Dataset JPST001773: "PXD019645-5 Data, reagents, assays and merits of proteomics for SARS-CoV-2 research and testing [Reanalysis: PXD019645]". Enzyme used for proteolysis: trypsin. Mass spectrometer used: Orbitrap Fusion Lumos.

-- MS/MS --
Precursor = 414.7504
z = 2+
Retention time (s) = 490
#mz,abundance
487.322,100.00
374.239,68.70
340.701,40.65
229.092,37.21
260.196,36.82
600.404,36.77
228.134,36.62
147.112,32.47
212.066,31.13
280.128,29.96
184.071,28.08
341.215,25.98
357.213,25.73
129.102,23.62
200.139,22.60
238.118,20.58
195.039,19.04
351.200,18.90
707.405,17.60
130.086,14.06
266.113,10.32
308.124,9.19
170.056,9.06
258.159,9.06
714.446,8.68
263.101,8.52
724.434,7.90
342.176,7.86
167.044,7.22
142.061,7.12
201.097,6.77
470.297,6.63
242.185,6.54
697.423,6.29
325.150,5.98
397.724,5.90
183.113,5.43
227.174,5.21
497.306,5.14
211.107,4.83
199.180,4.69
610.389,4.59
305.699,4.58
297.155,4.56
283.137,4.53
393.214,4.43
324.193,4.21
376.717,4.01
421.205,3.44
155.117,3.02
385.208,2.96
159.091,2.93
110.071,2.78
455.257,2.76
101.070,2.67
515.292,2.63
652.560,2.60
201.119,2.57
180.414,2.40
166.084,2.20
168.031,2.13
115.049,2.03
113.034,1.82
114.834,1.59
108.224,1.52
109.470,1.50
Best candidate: NNILNLK
Estimated confidence: 99%
Close rivals: none in contention
Modified residues: none
Calculated mass: 827.4865 Da
Share of listed intensity explained: 62%
Bonds covered: 6 of 6
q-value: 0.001
Peak annotations:
129.10: y1-H2O+
130.09: y1-NH3+
147.11: y1+
199.18: internal-IL-CO
200.14: internal-NI-CO
201.10: a2+
212.07: b2-NH3+
227.17: internal-IL
228.13: internal-NI
229.09: b2+
242.19: y2-H2O+
260.20: y2+
325.15: b3-NH3+
341.22: internal-NIL
342.18: b3+
357.21: y3-NH3+
374.24: y3+
455.26: b4+
470.30: y4-NH3+
487.32: y4+
600.40: y5+
697.42: y6-NH3+
714.45: y6+